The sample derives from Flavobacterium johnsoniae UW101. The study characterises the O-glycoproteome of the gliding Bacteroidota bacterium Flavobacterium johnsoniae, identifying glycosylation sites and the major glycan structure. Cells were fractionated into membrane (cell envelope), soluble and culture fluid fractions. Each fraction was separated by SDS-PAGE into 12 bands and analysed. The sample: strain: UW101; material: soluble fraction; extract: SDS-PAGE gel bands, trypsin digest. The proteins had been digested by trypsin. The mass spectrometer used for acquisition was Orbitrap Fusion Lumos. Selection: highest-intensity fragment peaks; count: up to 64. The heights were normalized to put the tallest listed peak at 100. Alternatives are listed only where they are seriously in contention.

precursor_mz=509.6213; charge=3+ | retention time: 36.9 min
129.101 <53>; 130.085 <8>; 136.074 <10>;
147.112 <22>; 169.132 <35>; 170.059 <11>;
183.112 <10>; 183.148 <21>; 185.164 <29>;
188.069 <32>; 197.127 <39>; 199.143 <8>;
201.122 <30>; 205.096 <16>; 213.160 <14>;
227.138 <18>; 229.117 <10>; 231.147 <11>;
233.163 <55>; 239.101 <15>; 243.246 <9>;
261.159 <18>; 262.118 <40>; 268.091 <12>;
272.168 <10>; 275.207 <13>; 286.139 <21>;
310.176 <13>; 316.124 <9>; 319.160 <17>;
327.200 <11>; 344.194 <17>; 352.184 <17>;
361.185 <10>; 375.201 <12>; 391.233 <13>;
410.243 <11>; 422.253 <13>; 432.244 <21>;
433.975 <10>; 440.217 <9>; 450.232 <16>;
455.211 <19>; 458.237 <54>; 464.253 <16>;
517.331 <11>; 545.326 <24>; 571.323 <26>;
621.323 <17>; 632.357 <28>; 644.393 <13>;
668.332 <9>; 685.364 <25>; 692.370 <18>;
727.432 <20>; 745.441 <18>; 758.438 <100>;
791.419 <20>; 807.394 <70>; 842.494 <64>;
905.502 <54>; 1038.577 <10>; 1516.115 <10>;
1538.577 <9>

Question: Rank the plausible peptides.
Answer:
1) PVFNINPLDELKK (0.99)

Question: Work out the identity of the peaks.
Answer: y7 (842.494), b4 (458.237), y1-H2O (129.101), b2 (197.127), a2 (169.132), y5 (632.357), b5 (571.323), b6 (685.364), y1 (147.112), y6-H2O (727.432), internal PLDE (455.211), y6 (745.441), b3 (344.194), y2 (275.207), internal FNI (375.201), y4 (517.331), internal VFN (361.185), b6-NH3 (668.332), y1-NH3 (130.085)